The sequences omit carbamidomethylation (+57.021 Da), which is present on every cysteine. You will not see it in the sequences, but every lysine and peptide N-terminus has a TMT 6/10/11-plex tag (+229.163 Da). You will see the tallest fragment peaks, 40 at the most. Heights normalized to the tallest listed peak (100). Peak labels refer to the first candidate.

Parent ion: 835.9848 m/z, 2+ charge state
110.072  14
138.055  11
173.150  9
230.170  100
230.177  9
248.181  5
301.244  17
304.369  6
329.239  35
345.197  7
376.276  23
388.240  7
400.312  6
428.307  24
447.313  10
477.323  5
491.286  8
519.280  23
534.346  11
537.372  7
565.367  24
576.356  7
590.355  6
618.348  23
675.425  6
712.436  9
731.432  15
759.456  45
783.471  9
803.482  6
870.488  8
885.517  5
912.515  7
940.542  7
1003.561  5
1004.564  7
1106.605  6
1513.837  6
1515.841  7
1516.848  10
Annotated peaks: 376.276 y1 +K; 477.323 y2 +T; 534.346 y3 +G; 759.456 y6 +PGA; 1106.605 y9 +FAE; 329.239 b1 +V; 428.307 b2 +V; 565.367 b3 +H; 712.436 b4 +F; 783.471 b5 +A; 912.515 b6 +E; 870.488 y7-H2O; 301.244 a1; 400.312 a2; 537.372 a3; 110.072 Imm-H; 230.170 cleaved tag
First choice: VVHFAEPGAGTK (0.99)
Chemical formula: C71[13C]8H125N17[15N]2O20 | Matched intensity: 63% | Cleavages seen: 9 of 11 | Source protein: Unconventional myosin-XVIIIa (MYO18A, Q92614) | Residues: 253-264 | Observed mass: 1669.955 Da | Order not shown by the fragments: P7-A9

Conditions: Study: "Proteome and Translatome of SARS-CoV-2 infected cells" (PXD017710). The sample under study is from Homo sapiens. Recorded for this sample: run type: fraction series; material: cells; fraction: 5. The enzyme used for digestion was trypsin. Note that the data were acquired on Q Exactive HF with HCD fragmentation.